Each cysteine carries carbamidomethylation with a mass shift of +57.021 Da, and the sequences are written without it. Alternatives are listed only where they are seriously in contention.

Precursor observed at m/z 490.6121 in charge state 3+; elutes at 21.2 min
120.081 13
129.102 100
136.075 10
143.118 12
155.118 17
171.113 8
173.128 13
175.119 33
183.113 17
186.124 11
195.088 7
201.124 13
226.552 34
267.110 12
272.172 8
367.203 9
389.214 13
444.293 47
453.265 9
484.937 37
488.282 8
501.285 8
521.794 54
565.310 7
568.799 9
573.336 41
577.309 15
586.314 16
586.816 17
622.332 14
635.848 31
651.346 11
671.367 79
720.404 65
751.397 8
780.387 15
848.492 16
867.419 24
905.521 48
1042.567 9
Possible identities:
  KAVEHGKFEGLVR, 0.99
Elemental formula: C66H108N20O18; Calculated monoisotopic mass: 1468.8150 Da; Mass error: -0.4 ppm; Bond coverage: 10 of 12; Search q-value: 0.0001; Protein match: Methylthioribose-1-phosphate isomerase (mtnA, H9U9M0); Species: Fervidobacterium pennivorans; Observed mass: 1468.814 Da; Order taken from the database: G10-V12
What each peak is:
120.081 13 imm(F)
129.102 100 ?
136.075 10 ?
143.118 12 internal AV-CO
155.118 17 ?
171.113 8 internal AV
173.128 13 ?
175.119 33 y1
183.113 17 b2-NH3
186.124 11 internal GK
195.088 7 internal HG
201.124 13 ?
226.552 34 ?
267.110 12 internal EH
272.172 8 ?
367.203 9 b7-NH3 2+
389.214 13 ?
444.293 47 y4
453.265 9 y8 2+
484.937 37 precursor-NH3 3+
488.282 8 ?
501.285 8 ?
521.794 54 y9 2+
565.310 7 b5
568.799 9 ?
573.336 41 y5
577.309 15 y10-H2O 2+
586.314 16 y10 2+
586.816 17 y10 2+ isotope
622.332 14 b6
635.848 31 y11 2+
651.346 11 ?
671.367 79 y12 2+
720.404 65 y6
751.397 8 ?
780.387 15 ?
848.492 16 y7
867.419 24 ?
905.521 48 y8
1042.567 9 ?
Probable second peptide in the scan: LSEYVNQK, charge 2, m/z 490.76; its peaks: 201.124: b2; 389.214: y3; 488.282: y4; 651.346: y5; 780.387: y6; 867.419: y7

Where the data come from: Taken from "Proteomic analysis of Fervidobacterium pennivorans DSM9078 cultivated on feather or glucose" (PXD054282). Sample from Fervidobacterium pennivorans DSM 9078. Conditions of this sample: strain: DSM 9078; genome: CP003260. The proteins underwent trypsin digestion. Mass spectrometer used: Orbitrap Exploris 480.